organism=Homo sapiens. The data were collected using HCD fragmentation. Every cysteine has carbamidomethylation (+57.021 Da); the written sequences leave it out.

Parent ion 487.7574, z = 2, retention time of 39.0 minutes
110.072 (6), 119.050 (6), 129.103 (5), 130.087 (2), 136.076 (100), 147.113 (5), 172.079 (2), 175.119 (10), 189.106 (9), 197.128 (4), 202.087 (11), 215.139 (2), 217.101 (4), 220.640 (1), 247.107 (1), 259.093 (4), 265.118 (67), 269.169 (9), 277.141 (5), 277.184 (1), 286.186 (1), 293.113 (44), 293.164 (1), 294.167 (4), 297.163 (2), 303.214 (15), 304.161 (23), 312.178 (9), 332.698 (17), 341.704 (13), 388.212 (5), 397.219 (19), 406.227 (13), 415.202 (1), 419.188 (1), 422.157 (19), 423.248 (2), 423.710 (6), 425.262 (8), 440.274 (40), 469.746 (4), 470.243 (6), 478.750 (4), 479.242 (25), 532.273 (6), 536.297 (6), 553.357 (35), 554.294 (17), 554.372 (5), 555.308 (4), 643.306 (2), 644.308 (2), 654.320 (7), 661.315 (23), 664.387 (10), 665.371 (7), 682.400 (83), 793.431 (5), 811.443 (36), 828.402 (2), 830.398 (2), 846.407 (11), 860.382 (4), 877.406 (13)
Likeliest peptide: YEEIHRK
Match confidence: 0.99
Modifications: none
Formula: C43H67N13O13
Calculated mass: 973.4981 Da
Mass error: +2.2 ppm
Cleavages seen: 6 of 6
Protein's organism: Homo sapiens
Order not shown by the fragments: none
Labelled peaks:
110.072 6 immonium H
119.050 6 ?
129.103 5 y1-H2O
130.087 2 y1-NH3
136.076 100 immonium Y
147.113 5 y1
172.079 2 ?
175.119 10 ?
189.106 9 ?
197.128 4 ?
202.087 11 ?
215.139 2 ?
217.101 4 ?
220.640 1 ?
247.107 1 ?
259.093 4 int EE
265.118 67 a2
269.169 9 ?
277.141 5 ?
277.184 1 y4++
286.186 1 y2-NH3
293.113 44 b2
293.164 1 ?
294.167 4 int HR
297.163 2 ?
303.214 15 y2
304.161 23 ?
312.178 9 ?
332.698 17 y5-H2O++
341.704 13 y5++
388.212 5 ?
397.219 19 y6-H2O++
406.227 13 y6++
415.202 1 ?
419.188 1 ?
422.157 19 b3
423.248 2 y3-NH3
423.710 6 ?
425.262 8 ?
440.274 40 y3
469.746 4 ?
470.243 6 ?
478.750 4 precursor-H2O++
479.242 25 precursor-NH3++
532.273 6 ?
536.297 6 int EIHR
553.357 35 y4
554.294 17 ?
554.372 5 ?
555.308 4 ?
643.306 2 ?
644.308 2 ?
654.320 7 ?
661.315 23 ?
664.387 10 y5-H2O
665.371 7 y5-NH3
682.400 83 y5
793.431 5 y6-H2O
811.443 36 y6
828.402 2 b6
830.398 2 ?
846.407 11 ?
860.382 4 ?
877.406 13 ?